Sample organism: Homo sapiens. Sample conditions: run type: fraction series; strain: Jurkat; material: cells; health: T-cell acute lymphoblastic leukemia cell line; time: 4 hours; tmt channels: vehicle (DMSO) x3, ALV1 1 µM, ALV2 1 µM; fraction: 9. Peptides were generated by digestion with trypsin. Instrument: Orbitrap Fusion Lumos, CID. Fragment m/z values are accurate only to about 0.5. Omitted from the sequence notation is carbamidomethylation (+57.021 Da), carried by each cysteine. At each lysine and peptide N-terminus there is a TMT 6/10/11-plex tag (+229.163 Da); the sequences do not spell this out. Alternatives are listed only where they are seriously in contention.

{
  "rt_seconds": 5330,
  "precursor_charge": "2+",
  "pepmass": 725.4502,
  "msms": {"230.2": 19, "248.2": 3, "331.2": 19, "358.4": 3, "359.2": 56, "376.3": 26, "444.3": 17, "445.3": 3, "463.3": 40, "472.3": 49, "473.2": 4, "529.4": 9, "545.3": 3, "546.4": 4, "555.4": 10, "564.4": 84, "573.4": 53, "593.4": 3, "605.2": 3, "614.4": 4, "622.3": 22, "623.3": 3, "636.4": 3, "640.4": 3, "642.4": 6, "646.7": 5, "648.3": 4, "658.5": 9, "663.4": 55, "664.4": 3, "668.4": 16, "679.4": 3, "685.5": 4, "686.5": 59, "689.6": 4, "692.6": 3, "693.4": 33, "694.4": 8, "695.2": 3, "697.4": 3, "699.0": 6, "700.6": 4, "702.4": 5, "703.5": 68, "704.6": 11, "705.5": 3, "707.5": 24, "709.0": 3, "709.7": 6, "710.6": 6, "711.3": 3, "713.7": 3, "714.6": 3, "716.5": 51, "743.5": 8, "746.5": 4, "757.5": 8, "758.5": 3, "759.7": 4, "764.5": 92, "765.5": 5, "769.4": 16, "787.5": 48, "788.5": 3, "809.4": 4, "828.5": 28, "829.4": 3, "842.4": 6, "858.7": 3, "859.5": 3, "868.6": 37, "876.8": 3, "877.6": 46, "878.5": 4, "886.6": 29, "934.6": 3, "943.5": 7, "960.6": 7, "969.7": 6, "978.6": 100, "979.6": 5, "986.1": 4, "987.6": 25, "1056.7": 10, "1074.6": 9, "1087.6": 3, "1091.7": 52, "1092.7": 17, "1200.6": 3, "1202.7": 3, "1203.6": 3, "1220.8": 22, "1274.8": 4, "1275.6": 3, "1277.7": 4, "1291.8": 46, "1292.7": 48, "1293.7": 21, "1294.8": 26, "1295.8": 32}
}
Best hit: EITLTVTSK - secure
Chemical formula: C59[13C]8H118N12[15N]2O20; Calculated mass: 1448.8856 Da; Explained intensity: 64%; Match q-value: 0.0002; Taxon: Homo sapiens; Observed mass: 1448.886 Da
Peak labels: 978.6 (y7) | 764.5 (y5) | 564.4 (y3) | 686.5 (b4) | 359.2 (b1) | 663.4 (y4) | 573.4 (b3) | 1091.7 (y8) | 716.5 (parent-H2O^2) | 472.3 (b2) | 787.5 (b5) | 877.6 (y6) | 463.3 (y2) | 868.6 (b6-H2O) | 886.6 (b6) | 376.3 (y1) | 987.6 (b7) | 331.2 (a1) | 1092.7 (y8+i) | 444.3 (a2) | 668.4 (b4-H2O) | 769.4 (b5-H2O) | 555.4 (b3-H2O) | 1056.7 (b8-H2O) | 658.5 (a4) | 1074.6 (b8) | 960.6 (y7-H2O) | 969.7 (b7-H2O) | 979.6 (y7+i) | 765.5 (y5+i) | 473.2 (b2+i) | 878.5 (y6+i) | 746.5 (y5-H2O) | 545.3 (a3) | 664.4 (y4+i) | 788.5 (b5+i)